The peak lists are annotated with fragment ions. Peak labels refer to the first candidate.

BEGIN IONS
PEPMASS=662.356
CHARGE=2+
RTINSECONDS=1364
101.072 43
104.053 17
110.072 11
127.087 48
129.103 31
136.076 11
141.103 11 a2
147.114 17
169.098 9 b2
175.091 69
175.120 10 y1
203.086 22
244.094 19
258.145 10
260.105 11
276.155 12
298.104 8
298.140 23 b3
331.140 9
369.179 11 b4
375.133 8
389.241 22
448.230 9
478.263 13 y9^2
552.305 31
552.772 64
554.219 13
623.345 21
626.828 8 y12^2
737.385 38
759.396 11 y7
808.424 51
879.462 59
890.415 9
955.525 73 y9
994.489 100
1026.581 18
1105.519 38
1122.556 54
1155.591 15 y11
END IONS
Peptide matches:
#1 APEAPVADVVAER: very high
PTMs: none; Molecular formula: C57H94N16O20; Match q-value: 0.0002; From protein: histidine kinase (C3Y92_04485, A0A4P6HHP8); Measured neutral mass: 1322.697 Da; Stretches of unproven order: P5-V6, A7-E12
Probable second peptide in the scan: AMQDAANAYLEK [z=2] - 147.11 y1 | 203.09 b2 | 276.16 y2 | 389.24 y3 | 552.31 y4 | 623.35 y5 | 737.39 y6 | 808.42 y7 | 879.46 y8 | 994.49 y9

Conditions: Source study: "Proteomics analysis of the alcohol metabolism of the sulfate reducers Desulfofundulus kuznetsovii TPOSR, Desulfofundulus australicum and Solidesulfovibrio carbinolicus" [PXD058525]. Conditions of this sample: material: cells; genotype: wild type; treatment: electron donor: methanol; dose: 20 mM; medium: sulfate basal medium with cobalt and vitamin B12; time: mid-exponential phase. Proteolysis: trypsin. The instrument was Orbitrap Exploris 480, and the fragmentation method was HCD.